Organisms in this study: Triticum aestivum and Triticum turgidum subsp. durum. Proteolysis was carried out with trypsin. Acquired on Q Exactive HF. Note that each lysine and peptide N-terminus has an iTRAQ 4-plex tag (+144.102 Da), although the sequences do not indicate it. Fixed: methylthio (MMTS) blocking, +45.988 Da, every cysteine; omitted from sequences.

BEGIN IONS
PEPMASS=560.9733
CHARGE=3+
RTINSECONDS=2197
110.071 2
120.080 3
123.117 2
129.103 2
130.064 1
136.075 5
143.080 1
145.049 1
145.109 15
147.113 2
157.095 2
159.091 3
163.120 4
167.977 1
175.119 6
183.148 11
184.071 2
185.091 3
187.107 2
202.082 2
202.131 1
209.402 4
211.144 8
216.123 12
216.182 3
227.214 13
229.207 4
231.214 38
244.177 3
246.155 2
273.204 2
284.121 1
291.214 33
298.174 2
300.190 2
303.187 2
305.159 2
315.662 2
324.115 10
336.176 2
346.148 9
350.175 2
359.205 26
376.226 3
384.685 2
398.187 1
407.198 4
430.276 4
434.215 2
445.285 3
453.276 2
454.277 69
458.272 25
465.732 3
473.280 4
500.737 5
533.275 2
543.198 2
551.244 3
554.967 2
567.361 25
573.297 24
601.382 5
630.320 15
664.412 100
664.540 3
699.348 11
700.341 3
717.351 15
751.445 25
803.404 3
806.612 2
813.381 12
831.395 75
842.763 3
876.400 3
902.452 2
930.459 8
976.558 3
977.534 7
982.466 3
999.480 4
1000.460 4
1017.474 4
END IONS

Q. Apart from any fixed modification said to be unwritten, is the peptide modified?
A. Yes - deamidation on N4.

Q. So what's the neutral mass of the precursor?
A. Evaluating 3 × (m/z − 1.00728) gives 1679.898 Da.

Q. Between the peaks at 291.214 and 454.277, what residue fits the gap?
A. The separation is 163.063, consistent with tyrosine (Y) at residue mass 163.063.

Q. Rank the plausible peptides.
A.
1. VDVN[Deamidated]GSNVSPLYK | firm

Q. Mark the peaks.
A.
664.412 → y4
831.395 → b7
454.277 → y2
291.214 → y1
359.205 → b2
567.361 → y3
458.272 → b3
751.445 → y5
573.297 → b4
717.351 → b6
630.320 → b5
145.109 → intact tag
813.381 → b7-H2O
699.348 → b6-H2O
183.148 → internal PL-CO
930.459 → b8
211.144 → internal PL
136.075 → Y immonium
999.480 → b9-H2O
430.276 → a3
1000.460 → b9-NH3
185.091 → internal SP
244.177 → b1
803.404 → a7
216.182 → a1
376.226 → y5 2+
157.095 → internal SP-CO
273.204 → y1-H2O
202.082 → internal SN
187.107 → internal VS
298.174 → internal SPL
554.967 → p-H2O 3+
184.071 → internal SN-H2O

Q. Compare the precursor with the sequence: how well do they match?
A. That is an error of +0.4 ppm, since the calculated m/z is 560.9731.

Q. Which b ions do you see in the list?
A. b1, b2, b3, b4, b5, b6, b7 and b8.

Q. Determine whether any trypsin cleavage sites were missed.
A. There are none.

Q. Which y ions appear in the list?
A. y1, y2, y3, y4 and y5.